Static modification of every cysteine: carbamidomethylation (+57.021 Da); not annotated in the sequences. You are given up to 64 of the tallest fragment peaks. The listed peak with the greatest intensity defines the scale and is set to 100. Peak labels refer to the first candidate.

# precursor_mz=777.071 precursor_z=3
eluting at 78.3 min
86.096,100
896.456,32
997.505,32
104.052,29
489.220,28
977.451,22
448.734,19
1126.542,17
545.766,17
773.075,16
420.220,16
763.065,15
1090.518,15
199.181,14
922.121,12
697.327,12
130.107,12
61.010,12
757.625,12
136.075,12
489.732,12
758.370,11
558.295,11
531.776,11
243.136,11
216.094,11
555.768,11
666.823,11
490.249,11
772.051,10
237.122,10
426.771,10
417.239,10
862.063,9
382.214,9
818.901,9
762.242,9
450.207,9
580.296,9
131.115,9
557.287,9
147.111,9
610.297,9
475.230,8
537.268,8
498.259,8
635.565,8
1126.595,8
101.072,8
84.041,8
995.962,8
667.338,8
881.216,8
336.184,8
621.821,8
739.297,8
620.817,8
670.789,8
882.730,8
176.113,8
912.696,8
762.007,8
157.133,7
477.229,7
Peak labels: 86.096 [Imm-L/I]; 896.456 [y8]; 997.505 [y9]; 104.052 [Imm-M]; 489.220 [b10++]; 977.451 [b10]; 448.734 [y8++]; 1126.542 [y10]; 545.766 [b11++]; 420.220 [y4]; 1090.518 [b11]; 666.823 [b13++]; 490.249 [y9-H2O++]; 450.207 [b5]; 557.287 [y5]
Best hit: GGPHTPDLAMIIETPEIHASSR
Estimated confidence: 90%
Mods: none; Elemental formula: C100H161N29O33S; Calculated monoisotopic mass: 2328.1532 Da; Bonds covered: 8 of 21; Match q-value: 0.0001; Observed mass: 2328.191 Da

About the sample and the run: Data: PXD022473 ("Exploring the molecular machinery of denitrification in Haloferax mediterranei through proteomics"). The sample was obtained from Haloferax mediterranei ATCC 33500. Recorded for this sample: strain: R-4 (ATCC 33500); material: membrane fraction (detergent micelles); genotype: wild type; treatment: anaerobic with 50 mM nitrate (denitrifying); time: 6 days anaerobic incubation; medium: 20% salt water with 0.5% yeast extract; extract: Triton X-100 solubilised membrane proteins; method: reversed-phase peptide LC, positive ESI QTOF, Auto MS/MS. Proteins were cut into peptides with trypsin. Fragmentation used: CID.